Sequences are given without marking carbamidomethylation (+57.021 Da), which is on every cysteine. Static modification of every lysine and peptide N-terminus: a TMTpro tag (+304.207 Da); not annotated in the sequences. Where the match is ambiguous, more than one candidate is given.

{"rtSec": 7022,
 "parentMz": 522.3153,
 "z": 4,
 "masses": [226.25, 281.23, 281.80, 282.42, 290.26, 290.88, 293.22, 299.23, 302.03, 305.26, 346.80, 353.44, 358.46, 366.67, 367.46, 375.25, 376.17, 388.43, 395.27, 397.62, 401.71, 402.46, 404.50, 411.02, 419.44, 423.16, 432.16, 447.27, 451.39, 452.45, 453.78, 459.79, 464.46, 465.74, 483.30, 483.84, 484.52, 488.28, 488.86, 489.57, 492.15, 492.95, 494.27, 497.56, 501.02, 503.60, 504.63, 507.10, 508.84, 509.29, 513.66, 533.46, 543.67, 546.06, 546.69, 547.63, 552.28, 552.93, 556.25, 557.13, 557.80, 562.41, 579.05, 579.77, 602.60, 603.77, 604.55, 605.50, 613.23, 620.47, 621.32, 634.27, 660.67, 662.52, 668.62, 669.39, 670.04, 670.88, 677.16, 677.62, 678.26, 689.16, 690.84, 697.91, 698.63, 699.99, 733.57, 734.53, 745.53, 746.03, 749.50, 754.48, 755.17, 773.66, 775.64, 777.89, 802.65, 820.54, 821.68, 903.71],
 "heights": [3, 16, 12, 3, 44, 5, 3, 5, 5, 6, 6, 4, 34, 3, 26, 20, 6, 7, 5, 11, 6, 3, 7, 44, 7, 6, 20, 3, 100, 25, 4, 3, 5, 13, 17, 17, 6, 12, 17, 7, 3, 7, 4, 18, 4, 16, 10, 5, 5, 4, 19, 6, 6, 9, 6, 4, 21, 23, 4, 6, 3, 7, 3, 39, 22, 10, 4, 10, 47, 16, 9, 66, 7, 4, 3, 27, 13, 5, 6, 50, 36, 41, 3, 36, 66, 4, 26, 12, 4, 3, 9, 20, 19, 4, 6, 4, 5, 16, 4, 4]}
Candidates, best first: {"VESLSYQLLGLQK": "very high"}
Formula: C83[13C]14H162N18[15N]4O27 | Calculated monoisotopic mass: 2085.2331 Da | Matched intensity: 45% | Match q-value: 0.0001 | From protein: Lamin-B2 (Lmnb2, P21619) | Residues: 292-304
What each peak is: y1 = 451.39; y8++ = 634.27; y9++ = 677.62; b8++ = 613.23; b5++ = 411.02; y2++ = 290.26; b10-H2O++ = 689.16; b10++ = 697.91; b9++ = 669.39; b4 = 733.57; y1 M+1 = 452.45; y5++ = 432.16; b11++ = 754.48; b3 = 620.47; b5 = 820.54; y6++ = 488.28; b4 M+1 = 734.53; y4 = 749.50; b1 = 404.50; b2 = 533.46; b5 M+1 = 821.68

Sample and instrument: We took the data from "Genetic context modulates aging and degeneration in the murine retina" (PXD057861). Sample: Mus musculus. Digest: trypsin. Peptides were fragmented with CID and the spectra were recorded on Orbitrap Eclipse. Fragment masses are of low resolution, good to about 0.5 m/z.